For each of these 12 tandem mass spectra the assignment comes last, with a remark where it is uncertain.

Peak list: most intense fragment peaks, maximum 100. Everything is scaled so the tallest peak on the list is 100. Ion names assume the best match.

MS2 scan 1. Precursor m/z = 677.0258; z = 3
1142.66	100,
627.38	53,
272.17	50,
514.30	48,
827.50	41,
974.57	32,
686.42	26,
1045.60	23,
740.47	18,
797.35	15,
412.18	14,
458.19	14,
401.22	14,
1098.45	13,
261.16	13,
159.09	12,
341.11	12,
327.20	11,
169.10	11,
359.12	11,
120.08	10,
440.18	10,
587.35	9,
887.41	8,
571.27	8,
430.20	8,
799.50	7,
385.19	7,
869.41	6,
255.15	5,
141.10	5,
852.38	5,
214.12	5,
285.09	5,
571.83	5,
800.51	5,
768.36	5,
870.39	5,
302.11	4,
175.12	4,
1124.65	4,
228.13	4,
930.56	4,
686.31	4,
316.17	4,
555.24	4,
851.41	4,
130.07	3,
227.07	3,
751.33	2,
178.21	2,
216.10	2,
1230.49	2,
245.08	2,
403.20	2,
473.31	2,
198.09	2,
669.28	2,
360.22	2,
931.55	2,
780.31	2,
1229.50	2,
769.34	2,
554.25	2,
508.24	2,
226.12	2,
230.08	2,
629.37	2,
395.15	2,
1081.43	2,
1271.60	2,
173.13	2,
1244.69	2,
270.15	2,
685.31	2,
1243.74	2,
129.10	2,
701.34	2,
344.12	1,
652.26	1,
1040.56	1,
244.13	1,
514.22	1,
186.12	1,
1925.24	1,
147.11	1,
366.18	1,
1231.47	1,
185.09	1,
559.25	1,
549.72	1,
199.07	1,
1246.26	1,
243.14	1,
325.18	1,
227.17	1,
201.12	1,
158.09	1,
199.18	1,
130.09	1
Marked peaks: 175.12 y1 +R | 272.17 y2 +P | 401.22 y3 +E | 514.30 y4 +L | 627.38 y5 +L | 740.47 y6 +L | 827.50 y7 +S | 974.57 y8 +F | 1045.60 y9 +A | 1142.66 y10 +P | 571.83 y10++ | 245.08 b2 +ED | 359.12 b3 +N | 458.19 b4 +V | 571.27 b5 +I | 685.31 b6 +N | 887.41 b8 +TT | 158.09 y1-NH3 | 255.15 y2-NH3 | 1124.65 y10-H2O | 227.07 b2-H2O | 341.11 b3-H2O | 440.18 b4-H2O | 769.34 b7-NH3 | 869.41 b8-H2O | 870.39 b8-NH3 | 1271.60 b12-H2O | 430.20 a4 | 141.10 internal-PA-CO | 169.10 internal-PA | 173.13 internal-SL-CO | 186.12 internal-NV-CO | 198.09 internal-NT-H2O | 199.18 internal-LL-CO | 201.12 internal-SL | 214.12 internal-NV | 216.10 internal-NT | 227.17 internal-LL | 228.13 internal-IN | 230.08 internal-DN | 270.15 internal-TPA | 316.17 internal-PAF | 327.20 internal-NVI | 403.20 internal-PAFS | 120.08 Imm-F
Assignment: EDNVINTTPAFSLLLEPR
Confidence in the match: 99%

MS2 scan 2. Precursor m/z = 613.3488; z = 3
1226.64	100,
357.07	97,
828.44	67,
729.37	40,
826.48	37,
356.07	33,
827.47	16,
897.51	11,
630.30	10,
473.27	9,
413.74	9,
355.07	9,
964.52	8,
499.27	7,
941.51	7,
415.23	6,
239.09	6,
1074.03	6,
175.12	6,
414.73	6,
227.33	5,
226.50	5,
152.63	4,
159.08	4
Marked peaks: 473.27 y4 | 826.48 y7 +PQK | 413.74 y7++ | 897.51 y8 +A | 499.27 b4 | 630.30 b5 +M | 729.37 b6 +V | 828.44 b7 +V | 414.73 b7++ | 941.51 b8 +I
Assignment: RINDMVVIAPQKPTQK
Confidence in the match: 90%

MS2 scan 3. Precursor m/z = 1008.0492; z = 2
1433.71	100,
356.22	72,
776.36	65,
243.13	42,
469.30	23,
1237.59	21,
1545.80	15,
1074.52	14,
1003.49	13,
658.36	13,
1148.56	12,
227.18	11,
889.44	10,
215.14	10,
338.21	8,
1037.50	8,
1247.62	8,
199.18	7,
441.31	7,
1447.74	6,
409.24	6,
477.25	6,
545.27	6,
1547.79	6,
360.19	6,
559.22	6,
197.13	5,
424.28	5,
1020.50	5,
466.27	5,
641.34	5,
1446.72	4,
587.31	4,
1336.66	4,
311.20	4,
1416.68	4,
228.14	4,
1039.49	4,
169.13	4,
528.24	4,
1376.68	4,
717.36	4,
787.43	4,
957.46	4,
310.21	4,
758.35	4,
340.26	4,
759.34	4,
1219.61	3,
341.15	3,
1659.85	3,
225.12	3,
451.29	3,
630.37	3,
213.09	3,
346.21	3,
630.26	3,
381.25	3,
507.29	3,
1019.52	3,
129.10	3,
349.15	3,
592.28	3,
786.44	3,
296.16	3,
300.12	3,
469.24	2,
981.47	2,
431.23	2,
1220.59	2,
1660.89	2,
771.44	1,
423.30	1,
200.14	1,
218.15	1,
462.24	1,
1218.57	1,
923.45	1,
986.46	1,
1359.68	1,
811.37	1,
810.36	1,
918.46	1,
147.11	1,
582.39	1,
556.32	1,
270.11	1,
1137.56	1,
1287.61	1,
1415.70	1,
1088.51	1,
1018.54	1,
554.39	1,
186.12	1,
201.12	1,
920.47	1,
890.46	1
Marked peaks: 147.11 y1 +K | 218.15 y2 +A | 346.21 y3 +Q | 477.25 y4 +M | 592.28 y5 +D | 776.36 y7 +PS | 889.44 y8 +L | 1003.49 y9 +N | 1074.52 y10 +A | 1237.59 y11 +Y | 1336.66 y12 +V | 1433.71 y13 +P | 717.36 y13++ | 243.13 b2 +EL | 356.22 b3 +I | 469.30 b4 +I | 582.39 b5 +L | 129.10 y1-H2O | 200.14 y2-H2O | 201.12 y2-NH3 | 758.35 y7-H2O | 759.34 y7-NH3 | 986.46 y9-NH3 | 1415.70 y13-H2O | 1416.68 y13-NH3 | 225.12 b2-H2O | 338.21 b3-H2O | 451.29 b4-H2O | 215.14 a2 | 441.31 a4 | 554.39 a5 | 169.13 internal-PV-CO | 197.13 internal-PV | 199.18 internal-LI-CO | 227.18 internal-LI | 228.14 internal-NL | 300.12 internal-PSD | 310.21 internal-LPV | 340.26 internal-LII | 349.15 internal-YAN | 360.19 internal-PVY | 423.30 internal-ILPV | 431.23 internal-PVYA | 462.24 internal-YANL | 545.27 internal-PVYAN | 559.22 internal-PSDMQ | 630.26 internal-PSDMQA | 658.36 internal-PVYANL
Assignment: ELIILPVYANLPSDMQAK
Confidence in the match: 99%

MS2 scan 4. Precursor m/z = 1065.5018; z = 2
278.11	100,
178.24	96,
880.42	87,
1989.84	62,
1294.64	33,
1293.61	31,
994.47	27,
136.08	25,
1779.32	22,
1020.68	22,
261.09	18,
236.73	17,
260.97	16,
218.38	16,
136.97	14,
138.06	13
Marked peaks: 880.42 y7 | 994.47 y8 +N | 1293.61 y10 +IW | 278.11 b2 +YN | 261.09 b2-NH3 | 136.08 Imm-Y
Assignment: YNFPDTVIWNPWSEYAK
Confidence in the match: 90%

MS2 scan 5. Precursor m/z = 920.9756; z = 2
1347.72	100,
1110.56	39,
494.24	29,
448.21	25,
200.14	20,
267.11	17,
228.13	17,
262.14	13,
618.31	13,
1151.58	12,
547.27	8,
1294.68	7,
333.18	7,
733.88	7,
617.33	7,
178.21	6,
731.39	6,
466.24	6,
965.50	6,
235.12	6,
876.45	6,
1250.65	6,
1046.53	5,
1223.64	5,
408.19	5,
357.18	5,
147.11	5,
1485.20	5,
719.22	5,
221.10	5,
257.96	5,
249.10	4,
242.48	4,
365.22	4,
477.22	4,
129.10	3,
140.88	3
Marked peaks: 147.11 y1 +K | 262.14 y2 +D | 333.18 y3 +A | 448.21 y4 +D | 547.27 y5 +V | 618.31 y6 +A | 731.39 y7 +I | 965.50 y9 +YA | 1151.58 y11 +SV | 1250.65 y12 +V | 1347.72 y13 +P | 228.13 b2 +NI | 357.18 b3 +E | 494.24 b4 +H | 876.45 b8 | 1110.56 b10 +YA | 1223.64 b11 +I | 1294.68 b12 +A | 129.10 y1-H2O | 1046.53 y10-H2O | 617.33 y12-NH3++ | 733.88 y14-H2O++ | 477.22 b4-NH3 | 200.14 a2 | 466.24 a4 | 235.12 internal-HP | 249.10 internal-EH-H2O | 267.11 internal-EH
Assignment: NIEHPVSVYAIAVDADK
Confidence in the match: 99%

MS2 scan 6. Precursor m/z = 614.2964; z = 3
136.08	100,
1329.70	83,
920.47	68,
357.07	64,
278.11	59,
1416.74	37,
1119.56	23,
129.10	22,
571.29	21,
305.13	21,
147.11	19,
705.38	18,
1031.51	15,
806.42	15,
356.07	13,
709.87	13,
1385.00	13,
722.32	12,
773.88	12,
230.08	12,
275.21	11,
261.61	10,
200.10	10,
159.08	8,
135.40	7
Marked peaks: 147.11 y1 +K | 275.21 y2 +K | 705.38 y6 | 806.42 y7 +T | 920.47 y8 +N | 1119.56 y10 +AQ | 1329.70 y12 +PL | 1416.74 y13 +S | 278.11 b3 +GGY | 722.32 b7 | 129.10 y1-H2O | 1031.51 y9-NH3 | 773.88 y14-NH3++ | 200.10 internal-AQ | 136.08 Imm-Y
Assignment: GGYM[+15.9949]SPLAQNTSEDVKK
Confidence in the match: 99%

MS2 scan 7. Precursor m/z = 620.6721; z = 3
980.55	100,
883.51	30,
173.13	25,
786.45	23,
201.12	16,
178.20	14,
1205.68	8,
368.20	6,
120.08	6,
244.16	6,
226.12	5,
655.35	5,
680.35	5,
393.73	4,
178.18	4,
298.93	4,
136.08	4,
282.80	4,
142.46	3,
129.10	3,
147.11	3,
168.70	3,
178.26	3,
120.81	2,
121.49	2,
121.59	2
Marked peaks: 147.11 y1 +K | 244.16 y2 +P | 786.45 y7 | 393.73 y7++ | 883.51 y8 +P | 980.55 y9 +P | 1205.68 y11 +PQ | 201.12 b2 +SL | 655.35 b7 | 129.10 y1-H2O | 173.13 a2 | 226.12 internal-QP | 368.20 internal-PAAQ | 120.08 Imm-F
Assignment: SLSPAAQPQPPPGLFQPK
Confidence in the match: 90%

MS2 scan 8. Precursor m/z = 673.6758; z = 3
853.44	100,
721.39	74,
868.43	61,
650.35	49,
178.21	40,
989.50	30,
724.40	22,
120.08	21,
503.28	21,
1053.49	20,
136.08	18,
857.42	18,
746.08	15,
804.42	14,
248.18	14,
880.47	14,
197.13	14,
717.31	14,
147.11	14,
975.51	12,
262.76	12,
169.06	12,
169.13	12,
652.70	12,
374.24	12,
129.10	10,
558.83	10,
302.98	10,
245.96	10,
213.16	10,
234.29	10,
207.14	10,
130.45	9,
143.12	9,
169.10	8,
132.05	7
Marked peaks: 147.11 y1 +K | 374.24 y3 +NI | 503.28 y4 +E | 650.35 y5 +F | 721.39 y6 +A | 868.43 y7 +M[+15.9949] | 1053.49 y9 +GQ | 197.13 b2 +VP | 724.40 b7 | 853.44 b8 +E | 129.10 y1-H2O | 169.13 a2 | 120.08 Imm-F
Assignment: VPVAELDEIGQM[+15.9949]AFENIK
Confidence in the match: 99%

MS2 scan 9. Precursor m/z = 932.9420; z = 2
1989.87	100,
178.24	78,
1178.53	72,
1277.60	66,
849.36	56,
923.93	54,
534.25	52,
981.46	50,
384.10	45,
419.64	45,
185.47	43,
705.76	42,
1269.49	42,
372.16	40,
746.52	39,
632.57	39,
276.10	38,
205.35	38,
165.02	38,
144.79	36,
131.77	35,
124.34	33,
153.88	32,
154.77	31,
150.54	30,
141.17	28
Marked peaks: 534.25 y5 | 849.36 y7 +WE | 1178.53 y10 +DTI | 1277.60 y11 +V | 276.10 b2 +QM[+15.9949] | 372.16 b3-NH3 | 923.93 parent-H2O++
Assignment: QM[+15.9949]IAQVDTIWETGDNK
Confidence in the match: 90%

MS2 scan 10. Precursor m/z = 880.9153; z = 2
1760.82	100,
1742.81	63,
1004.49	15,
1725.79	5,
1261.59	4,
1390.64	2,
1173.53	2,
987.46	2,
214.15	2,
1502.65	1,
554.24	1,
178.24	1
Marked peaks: 1004.49 y8 | 1261.59 y11 +AAD | 1390.64 y12 +E | 987.46 y8-NH3 | 1173.53 y10-NH3 | 1502.65 y13-NH3 | 554.24 b5-NH3 | 214.15 a2 | 1760.82 parent
Assignment: QLEEAADALREEC[+57.0215]AR
Confidence in the match: 60%

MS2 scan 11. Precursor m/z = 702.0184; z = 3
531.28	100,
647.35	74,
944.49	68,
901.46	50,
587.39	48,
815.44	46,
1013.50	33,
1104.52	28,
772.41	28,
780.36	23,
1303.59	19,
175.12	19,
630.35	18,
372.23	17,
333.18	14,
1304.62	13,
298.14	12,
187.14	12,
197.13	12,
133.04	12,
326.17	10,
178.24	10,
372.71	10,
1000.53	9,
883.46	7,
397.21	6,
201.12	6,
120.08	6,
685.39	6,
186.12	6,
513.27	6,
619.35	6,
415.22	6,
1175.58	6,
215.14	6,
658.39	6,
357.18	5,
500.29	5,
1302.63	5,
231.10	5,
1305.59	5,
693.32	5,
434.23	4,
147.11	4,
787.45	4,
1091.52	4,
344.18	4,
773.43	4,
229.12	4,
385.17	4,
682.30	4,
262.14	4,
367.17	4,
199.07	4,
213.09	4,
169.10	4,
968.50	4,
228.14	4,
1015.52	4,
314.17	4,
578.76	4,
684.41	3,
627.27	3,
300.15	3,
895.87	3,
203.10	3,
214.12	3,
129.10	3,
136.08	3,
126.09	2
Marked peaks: 147.11 y1 +K | 333.18 y3 +GE | 434.23 y4 +T | 531.28 y5 +P | 630.35 y6 +V | 772.41 y8 +AA | 901.46 y9 +E | 1000.53 y10 +V | 500.29 b4 | 647.35 b5 +F | 372.71 b6++ +P | 815.44 b7 +A | 944.49 b8 +E | 1104.52 b9 +C[+57.0215] | 129.10 y1-H2O | 513.27 y5-H2O | 883.46 y9-H2O | 693.32 b12-H2O++ | 619.35 a5 | 787.45 a7 | 169.10 internal-PA | 187.14 internal-LT-CO | 197.13 internal-VP | 201.12 internal-VE-CO | 215.14 internal-LT | 229.12 internal-VE | 298.14 internal-PAE | 326.17 internal-ELT-H2O | 344.18 internal-ELT | 385.17 internal-PTGE | 120.08 Imm-F | 133.04 Imm-C(cam)
Assignment: RELTFPAEC[+57.0215]VEAAVPTGEK
Confidence in the match: 99%

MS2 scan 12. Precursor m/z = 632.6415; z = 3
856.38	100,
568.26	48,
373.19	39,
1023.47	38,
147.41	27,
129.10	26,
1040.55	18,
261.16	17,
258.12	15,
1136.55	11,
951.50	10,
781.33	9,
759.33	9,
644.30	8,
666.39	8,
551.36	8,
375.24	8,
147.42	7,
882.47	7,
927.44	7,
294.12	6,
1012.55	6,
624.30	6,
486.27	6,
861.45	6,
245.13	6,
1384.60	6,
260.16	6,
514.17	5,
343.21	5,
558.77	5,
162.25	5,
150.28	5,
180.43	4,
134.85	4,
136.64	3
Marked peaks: 343.21 y3 +APR | 644.30 y6 +DAD | 759.33 y7 +D | 856.38 y8 +P | 551.36 b5 | 666.39 b6 +D | 882.47 b8 +TD | 1040.55 b10 +SA | 951.50 b9-H2O | 1012.55 a10
Assignment: RALPLDTDSAPDDADAPR
Confidence in the match: 90%

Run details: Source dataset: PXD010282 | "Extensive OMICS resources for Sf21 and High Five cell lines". The study's record names Spodoptera frugiperda and Trichoplusia ni. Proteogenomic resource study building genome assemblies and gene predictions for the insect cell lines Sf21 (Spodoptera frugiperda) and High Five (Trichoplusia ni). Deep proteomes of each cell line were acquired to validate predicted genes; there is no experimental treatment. Protein cleavage by trypsin. Charge deconvolution was applied to those fragments whose charge was readable.